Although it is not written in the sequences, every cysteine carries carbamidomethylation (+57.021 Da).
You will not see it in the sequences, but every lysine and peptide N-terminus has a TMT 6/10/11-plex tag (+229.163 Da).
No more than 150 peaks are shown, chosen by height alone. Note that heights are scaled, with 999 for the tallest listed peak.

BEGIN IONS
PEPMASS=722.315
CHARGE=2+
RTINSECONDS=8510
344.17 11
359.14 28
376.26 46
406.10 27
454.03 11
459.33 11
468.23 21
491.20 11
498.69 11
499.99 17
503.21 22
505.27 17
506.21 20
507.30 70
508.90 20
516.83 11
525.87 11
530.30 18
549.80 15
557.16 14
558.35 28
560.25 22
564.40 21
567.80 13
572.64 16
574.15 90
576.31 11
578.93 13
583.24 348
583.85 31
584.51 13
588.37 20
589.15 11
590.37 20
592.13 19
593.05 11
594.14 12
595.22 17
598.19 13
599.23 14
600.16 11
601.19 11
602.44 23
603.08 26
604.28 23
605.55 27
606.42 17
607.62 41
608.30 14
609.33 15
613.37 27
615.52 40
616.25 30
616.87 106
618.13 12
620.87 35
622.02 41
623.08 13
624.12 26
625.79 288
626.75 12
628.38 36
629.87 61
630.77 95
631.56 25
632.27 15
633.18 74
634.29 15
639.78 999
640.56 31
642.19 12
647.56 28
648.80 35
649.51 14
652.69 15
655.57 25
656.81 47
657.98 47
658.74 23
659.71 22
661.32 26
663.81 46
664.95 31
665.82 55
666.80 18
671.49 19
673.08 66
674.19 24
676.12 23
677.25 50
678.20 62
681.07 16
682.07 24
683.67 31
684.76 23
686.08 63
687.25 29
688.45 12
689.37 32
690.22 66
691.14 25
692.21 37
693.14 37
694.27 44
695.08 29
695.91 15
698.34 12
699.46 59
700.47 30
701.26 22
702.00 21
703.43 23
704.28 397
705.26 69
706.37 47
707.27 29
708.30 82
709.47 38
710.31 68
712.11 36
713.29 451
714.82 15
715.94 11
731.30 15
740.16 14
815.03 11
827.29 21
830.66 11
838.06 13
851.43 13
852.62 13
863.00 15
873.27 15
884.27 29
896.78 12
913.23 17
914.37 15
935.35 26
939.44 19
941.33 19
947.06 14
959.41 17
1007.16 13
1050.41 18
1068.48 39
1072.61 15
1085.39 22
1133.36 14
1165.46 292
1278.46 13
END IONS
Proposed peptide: EGSGGGGGM[+15.9949]DDIF - 0.99
Modifications: oxidation on M9
Formula: C56[13C]4H91N14[15N]O24S
Bond coverage: 6 of 12
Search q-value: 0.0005
Source protein: DnaJ homolog subfamily A member 2 (Dnaja2, O35824)
Organism: Rattus norvegicus
Order not shown by the fragments: G2-S3, G6-M9, I12-F13
Fragment annotation:
m/z 359.14: b1
m/z 503.21: b3
m/z 560.25: b4
m/z 827.29: y8
m/z 884.27: y9
m/z 935.35: b9
m/z 1085.39: y12
m/z 1165.46: b11

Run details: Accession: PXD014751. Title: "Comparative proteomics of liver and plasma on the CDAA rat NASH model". Material from Rattus norvegicus was analysed. Peptides were produced with trypsin as the protease. Fragmentation was carried out by CID, with Orbitrap Fusion Lumos as the instrument. The fragment scans are low resolution (about ±0.5 m/z).